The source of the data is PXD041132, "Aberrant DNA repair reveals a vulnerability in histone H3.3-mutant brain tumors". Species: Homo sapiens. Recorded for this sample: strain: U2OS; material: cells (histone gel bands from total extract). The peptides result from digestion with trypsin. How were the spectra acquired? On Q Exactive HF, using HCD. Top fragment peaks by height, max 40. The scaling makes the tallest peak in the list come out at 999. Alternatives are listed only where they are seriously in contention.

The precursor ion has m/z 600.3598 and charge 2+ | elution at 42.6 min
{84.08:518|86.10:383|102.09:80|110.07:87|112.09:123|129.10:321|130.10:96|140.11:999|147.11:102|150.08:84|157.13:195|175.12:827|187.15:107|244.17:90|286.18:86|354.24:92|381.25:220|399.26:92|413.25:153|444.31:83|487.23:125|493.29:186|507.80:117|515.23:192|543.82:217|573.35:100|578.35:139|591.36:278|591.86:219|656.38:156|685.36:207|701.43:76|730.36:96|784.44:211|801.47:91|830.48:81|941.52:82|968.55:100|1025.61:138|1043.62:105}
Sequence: LTK(prop)VEELRR (0.90)
Theoretical neutral mass: 1198.7034 Da; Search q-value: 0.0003; From protein: E3 ubiquitin-protein ligase UHRF1 (UHRF1, Q96T88); Measured neutral mass: 1198.705 Da
Ions assigned:
{84.08:518 (?)|86.10:383 (immonium L/I)|102.09:80 (?)|110.07:87 (?)|112.09:123 (immonium R-NH3)|129.10:321 (?)|130.10:96 (?)|140.11:999 (?)|147.11:102 (?)|150.08:84 (?)|157.13:195 (?)|175.12:827 (y1)|187.15:107 (a2)|244.17:90 (?)|286.18:86 (int TK(prop))|354.24:92 (?)|381.25:220 (b3-H2O)|399.26:92 (b3)|413.25:153 (?)|444.31:83 (y3)|487.23:125 (?)|493.29:186 (y7^2)|507.80:117 (?)|515.23:192 (?)|543.82:217 (y8^2)|573.35:100 (y4)|578.35:139 (?)|591.36:278 (precursor-H2O^2)|591.86:219 (?)|656.38:156 (?)|685.36:207 (y5-NH3)|701.43:76 (?)|730.36:96 (?)|784.44:211 (y6-NH3)|801.47:91 (y6)|830.48:81 (?)|941.52:82 (?)|968.55:100 (y7-NH3)|1025.61:138 (b8)|1043.62:105 (?)}